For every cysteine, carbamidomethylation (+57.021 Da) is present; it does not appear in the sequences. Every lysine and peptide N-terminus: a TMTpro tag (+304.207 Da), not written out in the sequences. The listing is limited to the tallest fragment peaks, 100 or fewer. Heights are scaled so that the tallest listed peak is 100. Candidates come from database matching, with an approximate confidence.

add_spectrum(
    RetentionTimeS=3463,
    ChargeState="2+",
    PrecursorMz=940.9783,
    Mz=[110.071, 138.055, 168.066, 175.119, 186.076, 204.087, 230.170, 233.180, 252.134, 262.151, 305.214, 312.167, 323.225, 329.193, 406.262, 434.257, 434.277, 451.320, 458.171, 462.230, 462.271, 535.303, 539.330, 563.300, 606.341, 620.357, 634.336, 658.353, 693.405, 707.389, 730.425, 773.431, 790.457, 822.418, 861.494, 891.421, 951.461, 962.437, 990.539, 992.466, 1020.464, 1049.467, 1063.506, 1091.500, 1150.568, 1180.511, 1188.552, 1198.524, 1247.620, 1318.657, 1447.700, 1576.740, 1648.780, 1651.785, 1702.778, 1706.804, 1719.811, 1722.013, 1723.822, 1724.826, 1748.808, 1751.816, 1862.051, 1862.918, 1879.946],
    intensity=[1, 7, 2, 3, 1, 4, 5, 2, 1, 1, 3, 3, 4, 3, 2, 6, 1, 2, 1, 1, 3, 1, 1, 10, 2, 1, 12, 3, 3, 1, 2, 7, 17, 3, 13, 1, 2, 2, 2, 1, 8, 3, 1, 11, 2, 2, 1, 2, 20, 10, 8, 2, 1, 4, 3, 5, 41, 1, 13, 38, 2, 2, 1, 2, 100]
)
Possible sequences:
- EEAPCEAPPGPLPGR: secure
Mods: only the fixed ones; Monoisotopic mass: 1879.9423 Da; Mass error: -0.1 ppm; Intensity explained: 37%; Backbone bonds with an ion: 11 of 14; Organism: Rattus norvegicus; Measured neutral mass: 1879.942 Da; Order not fixed by the main ion series: P9-G10, P11-L12, P13-G14
Fragment matches:
175.119,y1
252.134,int PPG
305.214,whole tag
312.167,y3-NH3
329.193,y3
406.262,a1
434.257,b1
458.171,int EAPC
462.271,int PPGPL
535.303,a2
539.330,y5
563.300,b2
606.341,a3
634.336,b3
693.405,y7
773.431,y8-NH3
790.457,y8
861.494,y9
891.421,b5
990.539,y10
992.466,a6
1020.464,b6
1063.506,a7
1091.500,b7
1150.568,y11
1188.552,b8
1247.620,y12
1318.657,y13
1447.700,y14

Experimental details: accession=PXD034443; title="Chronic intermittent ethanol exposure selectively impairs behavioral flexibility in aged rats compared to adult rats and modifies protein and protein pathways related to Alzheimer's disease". Organism(s): Rattus norvegicus. Sample details: material: hippocampus; time: young adult (8 weeks old at start); tmt mix: ethanol gavage and water gavage rats; fraction: 7. Proteins were digested with trypsin. Data acquired on Q Exactive HF.